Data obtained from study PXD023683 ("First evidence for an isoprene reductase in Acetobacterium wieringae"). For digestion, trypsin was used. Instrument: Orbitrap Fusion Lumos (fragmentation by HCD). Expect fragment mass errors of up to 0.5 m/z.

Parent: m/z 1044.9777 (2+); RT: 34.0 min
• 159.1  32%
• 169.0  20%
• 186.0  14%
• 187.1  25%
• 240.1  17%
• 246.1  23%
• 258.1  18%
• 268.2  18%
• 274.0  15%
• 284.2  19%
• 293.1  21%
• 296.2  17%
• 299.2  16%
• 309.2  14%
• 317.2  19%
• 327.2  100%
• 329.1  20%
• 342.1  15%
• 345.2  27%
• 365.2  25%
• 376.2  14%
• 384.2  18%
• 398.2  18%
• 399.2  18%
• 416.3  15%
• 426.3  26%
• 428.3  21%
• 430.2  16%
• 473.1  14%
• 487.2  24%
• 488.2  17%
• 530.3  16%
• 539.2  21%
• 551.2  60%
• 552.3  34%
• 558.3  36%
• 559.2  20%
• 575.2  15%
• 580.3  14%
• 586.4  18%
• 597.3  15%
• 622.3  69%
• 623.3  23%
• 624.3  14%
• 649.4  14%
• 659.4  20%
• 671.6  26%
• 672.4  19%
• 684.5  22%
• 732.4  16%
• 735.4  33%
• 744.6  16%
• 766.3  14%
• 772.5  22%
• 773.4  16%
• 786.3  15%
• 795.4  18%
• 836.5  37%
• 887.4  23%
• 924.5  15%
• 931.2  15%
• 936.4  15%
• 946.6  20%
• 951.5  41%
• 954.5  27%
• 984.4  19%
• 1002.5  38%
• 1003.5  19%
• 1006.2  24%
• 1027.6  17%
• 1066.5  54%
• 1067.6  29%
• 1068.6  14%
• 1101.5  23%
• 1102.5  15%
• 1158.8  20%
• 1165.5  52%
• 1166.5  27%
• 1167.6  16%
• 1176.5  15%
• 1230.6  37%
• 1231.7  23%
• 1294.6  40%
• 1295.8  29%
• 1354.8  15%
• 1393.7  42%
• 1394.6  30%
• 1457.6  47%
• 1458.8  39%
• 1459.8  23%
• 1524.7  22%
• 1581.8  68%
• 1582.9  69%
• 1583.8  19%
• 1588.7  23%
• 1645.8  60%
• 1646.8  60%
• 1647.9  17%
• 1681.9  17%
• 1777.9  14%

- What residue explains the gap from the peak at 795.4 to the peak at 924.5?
  The gap equals 129.1 and corresponds to glutamate (E), which has a residue mass of 129.0.

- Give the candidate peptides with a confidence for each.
  VSASVGMYEVDDTIAGEM(+15.99)AK 99%

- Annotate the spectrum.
  b4-H2O at 327.2, y6 at 622.3, y15 at 1645.8, y5 at 551.2, y15 isotope at 1646.8, y10 at 1066.5, y11 at 1165.5, y13 at 1457.6, y9 at 951.5, y12 at 1294.6, y13 isotope at 1458.8, y8 at 836.5, y7 at 735.4, a2 at 159.1, y10 isotope at 1067.6, y12 isotope at 1295.8, y11 isotope at 1166.5, b4 at 345.2, b5-H2O at 426.3, b2 at 187.1, y3 at 365.2, y14 at 1588.7, y6 isotope at 623.3, a4 at 317.2, b3 at 258.1, b8 at 795.4, b3-H2O at 240.1, a5 at 416.3, b13 at 1354.8, b9 at 924.5

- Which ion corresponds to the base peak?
  The ion at m/z 327.2 is b4-H2O, corresponding to the first 4 residues (VSAS), charge 1+ after loss of water.